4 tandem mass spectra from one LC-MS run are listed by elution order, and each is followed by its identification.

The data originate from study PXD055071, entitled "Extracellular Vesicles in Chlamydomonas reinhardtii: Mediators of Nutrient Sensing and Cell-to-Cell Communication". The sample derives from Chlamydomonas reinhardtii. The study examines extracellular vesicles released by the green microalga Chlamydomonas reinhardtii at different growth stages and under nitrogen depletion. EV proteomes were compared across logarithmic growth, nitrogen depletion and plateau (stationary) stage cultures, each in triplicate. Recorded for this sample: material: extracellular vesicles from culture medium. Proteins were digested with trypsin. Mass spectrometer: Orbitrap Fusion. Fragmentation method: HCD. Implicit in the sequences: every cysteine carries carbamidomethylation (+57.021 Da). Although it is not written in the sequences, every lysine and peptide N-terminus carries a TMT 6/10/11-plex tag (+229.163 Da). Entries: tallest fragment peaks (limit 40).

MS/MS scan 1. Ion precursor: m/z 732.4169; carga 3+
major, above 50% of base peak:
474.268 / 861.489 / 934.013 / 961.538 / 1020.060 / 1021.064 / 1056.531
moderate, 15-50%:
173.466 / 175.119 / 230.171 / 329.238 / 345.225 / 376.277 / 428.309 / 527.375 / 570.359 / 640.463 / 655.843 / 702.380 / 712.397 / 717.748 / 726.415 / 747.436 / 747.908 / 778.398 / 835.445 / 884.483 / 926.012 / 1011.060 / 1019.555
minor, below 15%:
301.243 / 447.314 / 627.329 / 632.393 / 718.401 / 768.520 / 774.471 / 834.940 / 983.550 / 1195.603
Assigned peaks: 175.119 [y1+] | 230.171 [tag ion] | 301.243 [a1+] | 329.238 [b1+] | 345.225 [y3+] | 428.309 [b2+] | 474.268 [y4+] | 527.375 [b3+] | 570.359 [b9++] | 640.463 [b4+] | 702.380 [y6+] | 726.415 [precursor-H2O+++] | 747.436 [b12++] | 768.520 [b6+] | 778.398 [y14++] | 834.940 [y15++] | 835.445 [y15++ 13C] | 861.489 [b14++] | 884.483 [y16++] | 926.012 [b15++] | 934.013 [y17++] | 961.538 [b16++] | 1011.060 [b17++] | 1056.531 [y9+] | 1195.603 [y10-NH3+]
Candidate: VVVLGATNRPQELDEAVR (prob. 99%)
Molecular formula: C92[13C]4H164N27[15N]O30; From protein: microtubule-severing ATPase (CHLRE_16g650151v5, A0A2K3CST1); Protein positions: 389-406

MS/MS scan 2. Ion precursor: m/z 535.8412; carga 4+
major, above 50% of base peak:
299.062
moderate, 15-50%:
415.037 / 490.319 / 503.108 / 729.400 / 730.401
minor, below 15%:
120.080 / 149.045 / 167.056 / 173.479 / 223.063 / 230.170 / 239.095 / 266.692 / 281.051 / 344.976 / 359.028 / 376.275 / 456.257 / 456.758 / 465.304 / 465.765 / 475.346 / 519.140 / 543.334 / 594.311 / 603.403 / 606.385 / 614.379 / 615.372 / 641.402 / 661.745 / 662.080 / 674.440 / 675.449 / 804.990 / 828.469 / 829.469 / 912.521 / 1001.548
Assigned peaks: 230.170 [tag ion] | 266.692 [y2++] | 606.385 [y9++] | 641.402 [b8++] | 804.990 [b11++]
Candidate: KLNDAPLAIVDKR (prob. 90%)
Molecular formula: C88[13C]12H173N22[15N]3O25; From protein: ribose-phosphate diphosphokinase (CHLRE_08g378850v5, A0A2K3DHX3); Protein positions: 286-298

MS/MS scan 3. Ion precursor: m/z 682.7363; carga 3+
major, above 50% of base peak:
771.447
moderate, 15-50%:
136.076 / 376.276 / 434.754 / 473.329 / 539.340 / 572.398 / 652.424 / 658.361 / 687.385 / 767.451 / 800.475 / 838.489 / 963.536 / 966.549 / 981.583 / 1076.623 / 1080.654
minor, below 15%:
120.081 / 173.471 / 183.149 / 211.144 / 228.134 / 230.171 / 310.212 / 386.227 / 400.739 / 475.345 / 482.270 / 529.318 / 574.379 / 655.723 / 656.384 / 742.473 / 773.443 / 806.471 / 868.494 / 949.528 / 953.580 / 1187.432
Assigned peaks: 136.076 [imm. Y] | 183.149 [internal LP-CO] | 211.144 [internal LP] | 228.134 [internal VQ] | 230.171 [tag ion] | 310.212 [internal PLV] | 376.276 [y1+] | 529.318 [b3+] | 539.340 [y2+] | 652.424 [y3+] | 658.361 [b4+] | 767.451 [y4+] | 771.447 [b5+] | 838.489 [y5+] | 868.494 [b6+] | 949.528 [y6-NH3+] | 966.549 [y6+] | 981.583 [b7+] | 1080.654 [b8+]
Candidate: EAVELPLVQADLYK (prob. 99%)
Molecular formula: C89[13C]8H158N18[15N]2O27; From protein: 26S proteasome regulatory subunit 6B homolog (CHLRE_09g402450v5, A0A2K3DCQ1); Protein positions: 175-188

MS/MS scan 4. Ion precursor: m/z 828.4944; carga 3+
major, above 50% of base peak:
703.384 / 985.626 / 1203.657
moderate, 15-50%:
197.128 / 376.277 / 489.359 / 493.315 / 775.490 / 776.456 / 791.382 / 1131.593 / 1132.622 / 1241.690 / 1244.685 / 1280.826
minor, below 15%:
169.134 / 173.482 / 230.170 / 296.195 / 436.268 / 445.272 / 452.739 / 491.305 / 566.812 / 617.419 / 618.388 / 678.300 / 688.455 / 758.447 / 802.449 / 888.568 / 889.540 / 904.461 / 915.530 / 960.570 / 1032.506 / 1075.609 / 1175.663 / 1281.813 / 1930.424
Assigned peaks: 169.134 [internal PV-CO] | 197.128 [internal PV] | 230.170 [tag ion] | 296.195 [internal PVV] | 376.277 [y1+] | 436.268 [y6-NH3++] | 489.359 [y2+] | 493.315 [y7++] | 617.419 [y3+] | 618.388 [b3+] | 688.455 [y4+] | 758.447 [b5-H2O+] | 775.490 [y5+] | 776.456 [b5+] | 888.568 [y6+] | 889.540 [b6+] | 960.570 [b7+] | 985.626 [y7+] | 1075.609 [b8+] | 1132.622 [b9+] | 1175.663 [a10+] | 1203.657 [b10+] | 1280.826 [y10+]
Candidate: FIQGTIADGAPVVPISAQLK (prob. 99%)
Molecular formula: C109[13C]8H193N25[15N]2O31; From protein: Elongation factor Tu, chloroplastic (CHLRE_02g098450v5, A8I232); Protein positions: 201-220